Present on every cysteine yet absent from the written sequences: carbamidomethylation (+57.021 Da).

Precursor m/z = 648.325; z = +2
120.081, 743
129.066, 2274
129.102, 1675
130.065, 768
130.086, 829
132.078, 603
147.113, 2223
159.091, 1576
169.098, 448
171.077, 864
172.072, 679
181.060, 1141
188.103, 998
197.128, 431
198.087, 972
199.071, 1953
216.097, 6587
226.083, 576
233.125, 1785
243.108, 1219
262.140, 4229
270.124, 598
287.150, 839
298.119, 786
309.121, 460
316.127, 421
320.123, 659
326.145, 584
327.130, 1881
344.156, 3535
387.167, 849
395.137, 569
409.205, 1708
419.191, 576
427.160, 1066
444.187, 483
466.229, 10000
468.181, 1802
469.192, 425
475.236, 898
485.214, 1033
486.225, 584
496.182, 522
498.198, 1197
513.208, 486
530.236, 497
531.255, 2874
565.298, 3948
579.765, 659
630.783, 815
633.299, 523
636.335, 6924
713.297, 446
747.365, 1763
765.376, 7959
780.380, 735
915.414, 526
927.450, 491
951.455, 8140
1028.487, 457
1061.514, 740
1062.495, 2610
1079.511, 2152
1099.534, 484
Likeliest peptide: VPATFFGTPCAK
Certainty: fairly high
Modifications: only the fixed ones
Molecular formula: C60H90N14O16S
Calculated mass: 1294.6380 Da
Cleavages seen: 7 of 11
Source protein: Properdin (A0A8P4KNM1)
Order not shown by the fragments: V1-P2, G7-T8, P9-A11
Matched peaks: 120.081 Imm-F, 129.102 y1-H2O, 130.086 y1-NH3, 147.113 y1, 197.128 b2, 475.236 y4, 633.299 y6, 780.380 y7, 927.450 y8, 1028.487 y9, 1099.534 y10

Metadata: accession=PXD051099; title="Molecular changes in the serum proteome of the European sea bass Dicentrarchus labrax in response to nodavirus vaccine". This one is from Dicentrarchus labrax. Sample details: material: blood serum. The peptides result from digestion with trypsin. MS/MS acquired on Orbitrap Exploris 480.